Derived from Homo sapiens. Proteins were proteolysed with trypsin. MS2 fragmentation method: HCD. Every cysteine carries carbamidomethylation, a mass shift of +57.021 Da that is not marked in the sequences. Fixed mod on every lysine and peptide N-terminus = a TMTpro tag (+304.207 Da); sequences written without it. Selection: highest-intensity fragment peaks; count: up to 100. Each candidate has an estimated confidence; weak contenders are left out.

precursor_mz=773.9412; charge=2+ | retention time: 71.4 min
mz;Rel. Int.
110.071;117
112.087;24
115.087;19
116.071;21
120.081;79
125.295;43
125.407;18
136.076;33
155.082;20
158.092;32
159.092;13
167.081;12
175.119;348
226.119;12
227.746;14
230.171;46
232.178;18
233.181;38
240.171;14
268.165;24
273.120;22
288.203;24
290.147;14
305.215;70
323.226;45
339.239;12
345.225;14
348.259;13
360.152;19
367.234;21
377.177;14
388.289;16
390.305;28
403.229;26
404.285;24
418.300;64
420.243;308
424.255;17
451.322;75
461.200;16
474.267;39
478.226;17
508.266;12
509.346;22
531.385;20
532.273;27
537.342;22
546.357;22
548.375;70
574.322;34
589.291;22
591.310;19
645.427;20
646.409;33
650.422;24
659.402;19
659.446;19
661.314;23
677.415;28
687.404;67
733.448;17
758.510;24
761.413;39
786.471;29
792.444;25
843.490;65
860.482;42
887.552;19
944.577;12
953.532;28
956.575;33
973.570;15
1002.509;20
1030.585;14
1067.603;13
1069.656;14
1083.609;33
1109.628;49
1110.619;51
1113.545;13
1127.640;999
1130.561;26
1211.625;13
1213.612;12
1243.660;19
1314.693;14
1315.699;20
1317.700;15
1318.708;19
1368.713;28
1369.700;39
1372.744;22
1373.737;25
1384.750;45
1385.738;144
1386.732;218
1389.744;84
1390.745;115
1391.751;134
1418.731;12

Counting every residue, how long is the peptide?
12 residues in total.

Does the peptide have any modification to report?
No modifications to list.

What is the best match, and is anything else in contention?
1) DPGIVGLLTSDR - secure

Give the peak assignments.
y1 +R (175.12) | y2 +D (290.15) | y3 +S (377.18) | y4 +T (478.23) | y5 +L (591.31) | y7 +GL (761.41) | y8 +V (860.48) | y9 +I (973.57) | y10 +G (1030.59) | y11 +P (1127.64) | b1 +D (420.24) | b3 +PG (574.32) | b4 +I (687.40) | b5 +V (786.47) | b6 +G (843.49) | b7 +L (956.58) | b8 +L (1069.66) | b11 +TSD (1372.74) | y1-NH3 (158.09) | y2-NH3 (273.12) | y3-NH3 (360.15) | y4-NH3 (461.20) | y11-H2O (1109.63) | y11-NH3 (1110.62) | a4 (659.40) | int. PG (155.08) | int. PGI (268.17) | int. PGIV (367.23) | int. PGIVG (424.26) | int. PGIVGL (537.34) | immonium R-NH3 (112.09) | whole tag (305.22) | b11 M+1 (1373.74)

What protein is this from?
N-acetylglucosamine-6-phosphate deacetylase (AMDHD2, Q9Y303), residues 244 to 255.

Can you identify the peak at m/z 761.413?
The ion at m/z 761.413 is y7, corresponding to the last 7 residues (GLLTSDR), charge 1+.